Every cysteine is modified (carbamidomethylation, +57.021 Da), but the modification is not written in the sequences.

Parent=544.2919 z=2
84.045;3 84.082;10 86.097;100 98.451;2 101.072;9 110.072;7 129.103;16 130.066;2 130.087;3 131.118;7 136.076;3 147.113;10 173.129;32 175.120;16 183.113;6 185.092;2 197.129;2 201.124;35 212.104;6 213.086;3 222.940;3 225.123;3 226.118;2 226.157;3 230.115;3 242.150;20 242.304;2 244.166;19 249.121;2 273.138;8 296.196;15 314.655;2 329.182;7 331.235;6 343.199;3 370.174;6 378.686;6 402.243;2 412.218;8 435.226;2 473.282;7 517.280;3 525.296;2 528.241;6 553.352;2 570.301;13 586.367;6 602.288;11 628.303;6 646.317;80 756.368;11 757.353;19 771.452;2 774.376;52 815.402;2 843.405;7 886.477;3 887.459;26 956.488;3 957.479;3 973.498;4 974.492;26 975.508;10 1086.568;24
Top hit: ISLQTPSGER
Probability correct: 99%
Other contenders: none
Elemental formula: C45H78N14O17
Calculated monoisotopic mass: 1086.5669 Da
Error: +2.1 ppm
Matched intensity: 70%
Source protein: 1,4-alpha-glucan-branching enzyme (BJF96_g6249, A0A2J8DY59)
Residues: 144-153
Observed mass: 1086.569 Da
Order not shown by the fragments: P6-E9
Interpreted peaks: 84.045 [Imm-E-H2O], 86.097 [Imm-L/I], 101.072 [Imm-Q], 173.129 [a2], 175.120 [y1], 183.113 [b2-H2O], 185.092 [int PS], 201.124 [b2], 212.104 [int QT-H2O], 230.115 [int QT], 242.150 [int LQ], 273.138 [y5++], 296.196 [b3-H2O], 314.655 [y6-H2O++], 329.182 [int SLQ], 343.199 [int LQT], 378.686 [y7-H2O++], 435.226 [y8-H2O++], 528.241 [y5-NH3], 628.303 [y6-H2O], 646.317 [y6], 756.368 [y7-H2O], 757.353 [y7-NH3], 774.376 [y7], 887.459 [y8], 956.488 [y9-H2O], 974.492 [y9]

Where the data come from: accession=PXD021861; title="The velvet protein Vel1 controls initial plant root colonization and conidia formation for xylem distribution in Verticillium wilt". The sample was sourced from Verticillium dahliae JR2. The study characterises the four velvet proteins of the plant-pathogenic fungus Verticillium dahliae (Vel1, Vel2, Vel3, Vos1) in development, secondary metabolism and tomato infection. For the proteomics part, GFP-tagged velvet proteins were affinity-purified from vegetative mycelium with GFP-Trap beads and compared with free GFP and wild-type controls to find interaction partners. Sample conditions: strain: JR2; material: mycelium; medium: potato dextrose medium; time: 72 h growth; extract: GFP-Trap affinity pull-down. The digesting enzyme was trypsin. The experiment used Q Exactive HF as its mass spectrometer. These are deconvoluted peaks, so an ion of higher charge, the precursor included, can appear at its 1+ m/z.